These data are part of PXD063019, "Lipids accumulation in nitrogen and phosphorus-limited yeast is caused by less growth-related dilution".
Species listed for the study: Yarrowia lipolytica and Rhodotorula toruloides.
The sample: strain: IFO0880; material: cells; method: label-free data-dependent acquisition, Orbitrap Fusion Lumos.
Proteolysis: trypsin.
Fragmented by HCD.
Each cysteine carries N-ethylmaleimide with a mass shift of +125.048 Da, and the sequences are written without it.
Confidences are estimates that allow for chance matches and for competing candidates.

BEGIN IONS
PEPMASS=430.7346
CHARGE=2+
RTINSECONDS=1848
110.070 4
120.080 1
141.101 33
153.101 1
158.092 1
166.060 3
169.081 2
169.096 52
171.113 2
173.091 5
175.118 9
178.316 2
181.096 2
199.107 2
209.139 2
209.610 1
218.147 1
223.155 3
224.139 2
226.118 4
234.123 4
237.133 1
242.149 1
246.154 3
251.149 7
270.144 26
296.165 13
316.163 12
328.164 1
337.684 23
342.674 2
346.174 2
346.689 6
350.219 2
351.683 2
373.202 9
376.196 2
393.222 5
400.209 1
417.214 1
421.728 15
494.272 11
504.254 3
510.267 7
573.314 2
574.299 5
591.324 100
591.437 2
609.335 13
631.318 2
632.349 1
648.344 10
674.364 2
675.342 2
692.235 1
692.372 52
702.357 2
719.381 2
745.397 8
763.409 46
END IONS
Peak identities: 175.118 is y1 +R; 246.154 is y2 +A; 393.222 is y3 +F; 494.272 is y4 +T; 591.324 is y5 +P; 296.165 is y5^2; 692.372 is y6 +T; 346.689 is y6^2; 763.409 is y7 +A; 169.096 is b2 +PA; 270.144 is b3 +T; 158.092 is y1-NH3; 376.196 is y3-NH3; 573.314 is y5-H2O; 574.299 is y5-NH3; 674.364 is y6-H2O; 675.342 is y6-NH3; 337.684 is y6-H2O^2; 745.397 is y7-H2O; 373.202 is y7-H2O^2; 141.101 is a2; 242.149 is a3; 421.728 is p-H2O^2; 171.113 is int TP-CO; 173.091 is int AT; 181.096 is int TP-H2O; 199.107 is int TP; 328.164 is int PTF-H2O; 346.174 is int PTF; 417.214 is int PTFA; 120.080 is Imm-F
Best hit: PATPTFAR
Confidence: near certain
Theoretical neutral mass: 859.4552 Da
Mass error: -0.6 ppm
Intensity explained: 82%
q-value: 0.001
Neutral mass: 859.455 Da